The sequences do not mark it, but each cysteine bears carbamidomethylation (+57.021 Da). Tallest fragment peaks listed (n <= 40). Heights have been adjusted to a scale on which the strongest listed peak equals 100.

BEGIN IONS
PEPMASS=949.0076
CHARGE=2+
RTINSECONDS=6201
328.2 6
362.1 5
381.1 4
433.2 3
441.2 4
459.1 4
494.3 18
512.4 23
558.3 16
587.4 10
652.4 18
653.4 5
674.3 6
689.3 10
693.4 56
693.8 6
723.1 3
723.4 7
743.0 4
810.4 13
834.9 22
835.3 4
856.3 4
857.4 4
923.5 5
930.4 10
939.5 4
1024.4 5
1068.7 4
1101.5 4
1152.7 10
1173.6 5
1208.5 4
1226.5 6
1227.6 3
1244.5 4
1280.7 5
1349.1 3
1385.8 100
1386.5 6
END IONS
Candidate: LDPSVPPQLYLGLAGSGGR
Certainty: 90%
Next best: n/a
Chemical formula: C85H137N23O26 | Monoisotopic mass: 1896.0105 Da | Intensity explained: 60% | Cleavages seen: 6 of 18 | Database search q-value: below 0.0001 | Source protein: Enoyl reductase (ER) domain-containing protein (AB1Y20_000093, A0AB34K769) | Taxon: Prymnesium parvum | Precursor neutral mass: 1896.001 Da
Marked peaks:
y5 433.2
b5-H2O 494.3
b5 512.4
y12-H2O²⁺ 587.4
y8 674.3
y14²⁺ 693.4
y15²⁺ 743.0
y17²⁺ 834.9
b9-NH3 930.4
y12-H2O 1173.6
b12 1280.7
y14 1385.8

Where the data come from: Biological source: Prymnesium parvum. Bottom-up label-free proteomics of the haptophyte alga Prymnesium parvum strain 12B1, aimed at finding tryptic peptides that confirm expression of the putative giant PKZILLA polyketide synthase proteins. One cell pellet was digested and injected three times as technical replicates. Sample details: strain: 12B1; material: lyophilized cell pellet; extract: tryptic peptides (urea/SDS lysate). The protease here was trypsin. Note that the data were acquired on Orbitrap Fusion with CID fragmentation. Fragment m/z values are accurate only to about 0.5.